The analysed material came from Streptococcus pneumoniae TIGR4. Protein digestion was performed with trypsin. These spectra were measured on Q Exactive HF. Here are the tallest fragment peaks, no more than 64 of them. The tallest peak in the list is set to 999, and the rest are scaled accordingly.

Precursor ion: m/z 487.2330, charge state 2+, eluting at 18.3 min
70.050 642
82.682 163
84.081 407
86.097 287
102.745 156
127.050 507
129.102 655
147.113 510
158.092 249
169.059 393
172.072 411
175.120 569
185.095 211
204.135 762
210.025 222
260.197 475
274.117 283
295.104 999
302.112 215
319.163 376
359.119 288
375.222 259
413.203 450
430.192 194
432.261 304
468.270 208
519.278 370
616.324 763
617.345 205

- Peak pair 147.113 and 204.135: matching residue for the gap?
  Peak-to-peak difference 57.022; matches glycine (G), residue mass 57.021.

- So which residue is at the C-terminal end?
  Residue: lysine (K).

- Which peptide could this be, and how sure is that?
  EGGNPSLDGK [secure]

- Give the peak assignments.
  m/z 84.081: imm K-NH3
m/z 86.097: imm L/I
m/z 129.102: y1-H2O
m/z 147.113: y1
m/z 169.059: b2-H2O
m/z 204.135: y2
m/z 319.163: y3
m/z 413.203: int. PSLD
m/z 519.278: y5
m/z 616.324: y6